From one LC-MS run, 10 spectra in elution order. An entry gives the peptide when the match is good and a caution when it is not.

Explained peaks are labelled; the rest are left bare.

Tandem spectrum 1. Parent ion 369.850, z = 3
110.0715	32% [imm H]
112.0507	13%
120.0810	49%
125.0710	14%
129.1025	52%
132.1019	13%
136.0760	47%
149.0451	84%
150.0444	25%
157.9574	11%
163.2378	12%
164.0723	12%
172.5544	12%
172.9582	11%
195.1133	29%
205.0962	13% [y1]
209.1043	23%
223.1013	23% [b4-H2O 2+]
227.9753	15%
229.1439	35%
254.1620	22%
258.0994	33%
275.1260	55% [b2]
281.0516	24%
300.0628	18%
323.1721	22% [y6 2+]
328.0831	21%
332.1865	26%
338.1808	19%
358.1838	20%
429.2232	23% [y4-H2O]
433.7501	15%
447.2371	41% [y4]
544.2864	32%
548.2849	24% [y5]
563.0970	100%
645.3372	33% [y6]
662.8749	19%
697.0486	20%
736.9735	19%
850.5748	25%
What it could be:
* HHSTPTKGGW (high, 95%)
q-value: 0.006
Protein: General transcription factor 3C polypeptide 1 (GTF3C1, Q12789)
Taxon: Homo sapiens
Precursor neutral mass: 1106.528 Da

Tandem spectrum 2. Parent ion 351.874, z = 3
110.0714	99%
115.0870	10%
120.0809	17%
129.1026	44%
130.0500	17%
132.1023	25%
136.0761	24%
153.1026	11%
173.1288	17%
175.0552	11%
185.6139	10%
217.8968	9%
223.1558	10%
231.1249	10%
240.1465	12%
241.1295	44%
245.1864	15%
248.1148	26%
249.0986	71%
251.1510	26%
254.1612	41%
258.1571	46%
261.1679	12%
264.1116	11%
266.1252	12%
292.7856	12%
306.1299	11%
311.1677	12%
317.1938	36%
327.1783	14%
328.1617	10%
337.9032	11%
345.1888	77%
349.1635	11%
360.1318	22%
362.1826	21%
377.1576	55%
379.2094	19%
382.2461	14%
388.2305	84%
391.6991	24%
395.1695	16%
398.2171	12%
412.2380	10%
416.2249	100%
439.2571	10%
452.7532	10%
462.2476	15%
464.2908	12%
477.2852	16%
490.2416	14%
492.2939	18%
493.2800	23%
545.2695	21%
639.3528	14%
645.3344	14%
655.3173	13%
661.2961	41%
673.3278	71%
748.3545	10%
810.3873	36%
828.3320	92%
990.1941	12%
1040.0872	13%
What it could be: no reliable match
Precursor neutral mass: 1052.600 Da
Several fragments fit a peptide of similar m/z: TRSAEQHLI, 3+, precursor 352.19. Ions: y1 = 132.1023, y2 = 245.1864, b2 = 258.1571, b3 = 345.1888, y3 = 382.2461, b4 = 416.2249, b5 = 545.2695, b6 = 673.3278, b7 = 810.3873

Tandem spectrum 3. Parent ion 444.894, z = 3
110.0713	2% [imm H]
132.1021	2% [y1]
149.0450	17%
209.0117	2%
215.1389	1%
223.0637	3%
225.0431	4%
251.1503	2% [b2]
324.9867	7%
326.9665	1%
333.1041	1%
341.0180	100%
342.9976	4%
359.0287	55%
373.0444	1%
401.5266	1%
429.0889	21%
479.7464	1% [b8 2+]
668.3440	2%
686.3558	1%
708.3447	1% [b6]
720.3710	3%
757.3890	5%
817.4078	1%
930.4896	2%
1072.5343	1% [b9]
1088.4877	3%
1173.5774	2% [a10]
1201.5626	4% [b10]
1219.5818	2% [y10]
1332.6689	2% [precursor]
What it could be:
* LHDADRIHNEL (high, 90%)
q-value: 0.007
Protein: Phosphatidylinositol 4-kinase alpha (PI4KA, P42356)
Taxon: Homo sapiens
Precursor neutral mass: 1331.660 Da

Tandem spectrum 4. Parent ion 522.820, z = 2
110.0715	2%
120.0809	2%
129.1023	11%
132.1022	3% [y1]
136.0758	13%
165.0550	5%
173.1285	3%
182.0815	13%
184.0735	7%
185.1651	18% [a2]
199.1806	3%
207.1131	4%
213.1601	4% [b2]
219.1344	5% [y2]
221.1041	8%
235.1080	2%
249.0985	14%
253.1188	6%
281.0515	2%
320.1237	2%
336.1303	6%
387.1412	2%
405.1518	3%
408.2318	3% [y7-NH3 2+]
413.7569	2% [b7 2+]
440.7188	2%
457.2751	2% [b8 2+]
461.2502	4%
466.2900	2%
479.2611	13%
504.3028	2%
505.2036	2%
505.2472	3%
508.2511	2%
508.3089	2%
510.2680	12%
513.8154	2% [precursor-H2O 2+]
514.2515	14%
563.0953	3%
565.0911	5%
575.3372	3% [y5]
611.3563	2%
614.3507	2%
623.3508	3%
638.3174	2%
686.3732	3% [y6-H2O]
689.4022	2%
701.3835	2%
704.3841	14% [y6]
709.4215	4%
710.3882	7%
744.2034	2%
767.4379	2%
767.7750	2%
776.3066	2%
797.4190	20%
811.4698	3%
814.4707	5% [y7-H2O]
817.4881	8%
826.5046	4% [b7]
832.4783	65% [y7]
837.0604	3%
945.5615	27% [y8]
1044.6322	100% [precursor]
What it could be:
* VLKEKLDSL (high, 95%)
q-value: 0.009
Protein: Diacylglycerol kinase delta (DGKD, Q16760)
Taxon: Homo sapiens
Precursor neutral mass: 1043.625 Da

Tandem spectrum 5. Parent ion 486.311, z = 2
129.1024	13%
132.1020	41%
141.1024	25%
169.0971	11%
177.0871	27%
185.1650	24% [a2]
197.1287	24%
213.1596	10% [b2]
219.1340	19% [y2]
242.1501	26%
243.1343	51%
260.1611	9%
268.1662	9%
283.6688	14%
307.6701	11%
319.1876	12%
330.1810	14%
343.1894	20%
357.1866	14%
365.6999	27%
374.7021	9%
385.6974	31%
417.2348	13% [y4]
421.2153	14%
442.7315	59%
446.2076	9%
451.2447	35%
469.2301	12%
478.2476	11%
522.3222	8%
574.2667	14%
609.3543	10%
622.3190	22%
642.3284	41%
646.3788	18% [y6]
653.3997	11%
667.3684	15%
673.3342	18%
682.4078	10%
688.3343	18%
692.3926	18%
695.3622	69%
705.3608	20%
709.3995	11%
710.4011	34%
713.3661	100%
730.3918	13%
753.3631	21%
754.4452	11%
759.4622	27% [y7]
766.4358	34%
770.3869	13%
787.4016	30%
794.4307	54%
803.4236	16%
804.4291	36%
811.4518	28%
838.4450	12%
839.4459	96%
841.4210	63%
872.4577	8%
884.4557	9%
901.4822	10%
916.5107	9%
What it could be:
* VLITKPTTV (moderate, 65%)
* something else (very low, 35%)
Precursor neutral mass: 970.607 Da

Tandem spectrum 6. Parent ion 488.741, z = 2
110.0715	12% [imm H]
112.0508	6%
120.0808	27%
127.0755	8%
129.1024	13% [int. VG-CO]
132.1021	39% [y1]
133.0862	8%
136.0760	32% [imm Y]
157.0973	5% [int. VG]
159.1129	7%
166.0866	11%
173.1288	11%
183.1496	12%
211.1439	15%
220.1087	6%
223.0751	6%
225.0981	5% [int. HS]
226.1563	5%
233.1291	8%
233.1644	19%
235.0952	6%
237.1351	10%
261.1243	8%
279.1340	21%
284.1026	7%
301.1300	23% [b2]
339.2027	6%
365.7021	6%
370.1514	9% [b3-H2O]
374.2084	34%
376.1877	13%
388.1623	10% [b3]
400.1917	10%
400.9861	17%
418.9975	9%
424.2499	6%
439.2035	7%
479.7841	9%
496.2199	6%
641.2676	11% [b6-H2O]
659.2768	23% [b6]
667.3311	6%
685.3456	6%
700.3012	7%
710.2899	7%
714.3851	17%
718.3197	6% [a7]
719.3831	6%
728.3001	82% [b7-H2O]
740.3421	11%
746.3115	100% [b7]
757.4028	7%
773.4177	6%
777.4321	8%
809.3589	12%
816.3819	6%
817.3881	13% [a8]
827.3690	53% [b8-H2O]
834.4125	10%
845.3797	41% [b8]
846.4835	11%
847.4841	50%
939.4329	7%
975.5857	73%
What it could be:
* YHSVGDSVL (high, 95%)
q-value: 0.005
Protein: Cation-independent mannose-6-phosphate receptor (IGF2R, P11717)
Taxon: Homo sapiens
Precursor neutral mass: 975.467 Da

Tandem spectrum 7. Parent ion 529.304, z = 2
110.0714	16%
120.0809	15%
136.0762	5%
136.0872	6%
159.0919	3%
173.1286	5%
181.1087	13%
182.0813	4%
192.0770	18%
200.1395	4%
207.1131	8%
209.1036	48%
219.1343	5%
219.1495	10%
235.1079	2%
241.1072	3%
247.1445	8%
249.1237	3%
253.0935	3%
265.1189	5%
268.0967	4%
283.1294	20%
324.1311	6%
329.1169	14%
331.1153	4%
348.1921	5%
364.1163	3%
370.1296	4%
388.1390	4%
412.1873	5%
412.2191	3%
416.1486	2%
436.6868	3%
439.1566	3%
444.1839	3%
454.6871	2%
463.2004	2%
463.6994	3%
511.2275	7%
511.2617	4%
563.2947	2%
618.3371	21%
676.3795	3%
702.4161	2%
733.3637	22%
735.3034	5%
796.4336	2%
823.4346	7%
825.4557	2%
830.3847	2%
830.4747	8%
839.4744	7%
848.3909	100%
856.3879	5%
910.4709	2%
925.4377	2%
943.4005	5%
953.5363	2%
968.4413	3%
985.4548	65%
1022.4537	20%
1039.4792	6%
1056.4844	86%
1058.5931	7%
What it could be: unassigned
Precursor neutral mass: 1056.593 Da
Several fragments fit a peptide of similar m/z: AHDDGRWSL, 2+, precursor 528.75. Ions: b2 = 209.1036, y2 = 219.1343, b3 = 324.1311, b4 = 439.1566, y5 = 618.3371, y6 = 733.3637, y7 = 848.3909, y8 = 985.4548

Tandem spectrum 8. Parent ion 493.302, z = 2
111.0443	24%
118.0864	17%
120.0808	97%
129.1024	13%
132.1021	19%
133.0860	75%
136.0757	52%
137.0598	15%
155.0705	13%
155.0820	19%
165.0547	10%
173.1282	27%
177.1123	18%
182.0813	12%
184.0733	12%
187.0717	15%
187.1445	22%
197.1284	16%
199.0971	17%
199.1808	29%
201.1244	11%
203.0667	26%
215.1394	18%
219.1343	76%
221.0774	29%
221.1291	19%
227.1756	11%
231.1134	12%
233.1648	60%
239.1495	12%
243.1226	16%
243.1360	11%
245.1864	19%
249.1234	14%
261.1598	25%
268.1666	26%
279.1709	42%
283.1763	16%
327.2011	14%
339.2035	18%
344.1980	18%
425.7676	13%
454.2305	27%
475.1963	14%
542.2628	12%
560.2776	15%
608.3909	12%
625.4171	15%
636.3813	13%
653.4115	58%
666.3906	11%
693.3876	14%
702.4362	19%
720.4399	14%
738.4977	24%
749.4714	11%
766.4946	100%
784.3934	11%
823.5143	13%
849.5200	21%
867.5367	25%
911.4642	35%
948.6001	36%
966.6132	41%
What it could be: none found
Precursor neutral mass: 984.589 Da

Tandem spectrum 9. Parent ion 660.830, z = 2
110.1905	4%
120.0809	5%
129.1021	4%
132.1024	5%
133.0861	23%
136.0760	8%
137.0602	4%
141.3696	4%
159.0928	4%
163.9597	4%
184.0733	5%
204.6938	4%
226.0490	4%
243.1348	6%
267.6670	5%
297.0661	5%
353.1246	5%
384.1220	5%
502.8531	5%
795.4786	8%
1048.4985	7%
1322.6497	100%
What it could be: none found
Precursor neutral mass: 1319.645 Da

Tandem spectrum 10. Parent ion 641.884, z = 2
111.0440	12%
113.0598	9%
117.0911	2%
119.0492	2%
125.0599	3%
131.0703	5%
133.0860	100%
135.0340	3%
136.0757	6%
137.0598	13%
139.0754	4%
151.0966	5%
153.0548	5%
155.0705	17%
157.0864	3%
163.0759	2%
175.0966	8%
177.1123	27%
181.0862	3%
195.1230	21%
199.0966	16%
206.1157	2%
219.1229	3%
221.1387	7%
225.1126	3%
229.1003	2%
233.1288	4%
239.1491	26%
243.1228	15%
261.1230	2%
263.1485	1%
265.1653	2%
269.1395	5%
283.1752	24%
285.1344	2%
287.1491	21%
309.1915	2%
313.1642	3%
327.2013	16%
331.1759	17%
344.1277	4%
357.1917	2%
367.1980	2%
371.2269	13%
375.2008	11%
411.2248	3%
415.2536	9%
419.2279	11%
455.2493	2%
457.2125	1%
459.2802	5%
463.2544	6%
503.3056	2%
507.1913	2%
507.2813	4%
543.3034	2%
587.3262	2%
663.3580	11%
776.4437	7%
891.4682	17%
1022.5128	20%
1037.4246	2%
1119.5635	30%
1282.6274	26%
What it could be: unidentified
Precursor neutral mass: 1281.753 Da

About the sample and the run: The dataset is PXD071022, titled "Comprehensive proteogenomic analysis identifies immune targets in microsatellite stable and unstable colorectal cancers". Sample: Homo sapiens. Recorded for this sample: material: primary tumor tissue (colon); clinical group: colorectal adenocarcinoma; extract: HLA class I peptides (W6/32 immunoprecipitation). Undigested sample; no protease applied. The measurements were made on Orbitrap Ascend.